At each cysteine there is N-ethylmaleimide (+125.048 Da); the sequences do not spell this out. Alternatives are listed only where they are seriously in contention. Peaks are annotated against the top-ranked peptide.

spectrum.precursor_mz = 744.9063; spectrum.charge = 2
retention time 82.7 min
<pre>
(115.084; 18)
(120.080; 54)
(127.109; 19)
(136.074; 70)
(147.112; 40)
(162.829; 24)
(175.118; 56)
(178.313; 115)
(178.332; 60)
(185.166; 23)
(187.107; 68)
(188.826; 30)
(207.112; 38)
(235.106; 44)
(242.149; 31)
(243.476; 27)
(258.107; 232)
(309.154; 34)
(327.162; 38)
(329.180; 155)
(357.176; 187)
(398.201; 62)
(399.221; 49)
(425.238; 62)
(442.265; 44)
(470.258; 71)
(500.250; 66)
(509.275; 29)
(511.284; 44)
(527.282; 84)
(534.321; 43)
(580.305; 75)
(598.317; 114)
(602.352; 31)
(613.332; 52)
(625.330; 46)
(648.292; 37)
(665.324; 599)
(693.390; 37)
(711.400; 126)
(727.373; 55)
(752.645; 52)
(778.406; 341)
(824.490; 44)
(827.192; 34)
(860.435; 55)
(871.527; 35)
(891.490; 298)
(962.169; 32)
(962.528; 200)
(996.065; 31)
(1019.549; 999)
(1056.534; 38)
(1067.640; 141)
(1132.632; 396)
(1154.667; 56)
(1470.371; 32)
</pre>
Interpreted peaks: 136.07 (Imm-Y); 175.12 (y1); 242.15 (LGA internal); 258.11 (b3); 329.18 (a4); 357.18 (b4); 399.22 (ADVL internal); 442.27 (a5); 470.26 (b5); 509.28 (b6-H2O); 527.28 (b6); 580.31 (b7-H2O); 598.32 (b7); 648.29 (y5-NH3); 665.32 (y5); 693.39 (b8-H2O); 711.40 (b8); 778.41 (y6); 824.49 (b9); 891.49 (y7); 962.53 (y8); 1019.55 (y9); 1132.63 (y10)
Call: AADVLGALIPYTER
Assignment confidence: 99%
Not ruled out: -
Chemical formula: C67H109N17O21
Intensity explained: 73%
Neutral mass: 1487.798 Da

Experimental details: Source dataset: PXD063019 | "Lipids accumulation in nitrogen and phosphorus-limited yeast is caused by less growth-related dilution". The study covers Yarrowia lipolytica and Rhodotorula toruloides. Experimental condition: strain: IFO0880; material: cells; method: label-free data-dependent acquisition, Orbitrap Fusion Lumos. The protease here was trypsin. Fragmentation: HCD.